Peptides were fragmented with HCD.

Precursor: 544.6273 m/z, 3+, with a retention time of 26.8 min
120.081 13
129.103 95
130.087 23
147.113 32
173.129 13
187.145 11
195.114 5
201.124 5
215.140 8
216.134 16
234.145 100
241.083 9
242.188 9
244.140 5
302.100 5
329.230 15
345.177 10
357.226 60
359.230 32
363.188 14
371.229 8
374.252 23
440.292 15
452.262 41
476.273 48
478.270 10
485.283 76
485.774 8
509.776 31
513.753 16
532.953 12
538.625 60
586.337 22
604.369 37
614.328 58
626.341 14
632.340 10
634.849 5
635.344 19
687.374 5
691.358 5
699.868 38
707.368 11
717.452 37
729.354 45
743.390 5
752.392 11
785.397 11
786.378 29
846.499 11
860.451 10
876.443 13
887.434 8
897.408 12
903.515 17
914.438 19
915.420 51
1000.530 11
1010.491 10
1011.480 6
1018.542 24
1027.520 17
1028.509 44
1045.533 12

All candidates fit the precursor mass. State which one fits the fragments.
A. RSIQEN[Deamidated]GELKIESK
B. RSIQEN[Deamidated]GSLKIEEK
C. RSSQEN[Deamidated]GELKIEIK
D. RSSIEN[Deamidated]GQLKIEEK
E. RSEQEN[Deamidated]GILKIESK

A
Matching b and y ions: 23 for A, 13 for B, 3 for C, 4 for D and 13 for E.

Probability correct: 99%
Fragment matches:
ion	m/z
y1-H2O	129.10
y1-NH3	130.09
y1	147.11
internal SI-CO	173.13
internal SI	201.12
y2-H2O	216.13
y2	234.15
internal LK	242.19
b2	244.14
internal EN[Deamidated]G	302.10
a3	329.23
y3-H2O	345.18
b3	357.23
y6++	359.23
y3	363.19
internal ELK	371.23
y8++	452.26
y4	476.27
b4	485.28
y9++	509.78
prec-H2O+++	538.63
y5	604.37
b5	614.33
b11-H2O++	626.34
b11++	635.34
b12-NH3++	691.36
b12++	699.87
y6	717.45
b6	729.35
b13++	743.39
b7	786.38
y7	846.50
b8-H2O	897.41
y8	903.52
b8	915.42
y9-H2O	1000.53
b9-H2O	1010.49
b9-NH3	1011.48
y9	1018.54
b9	1028.51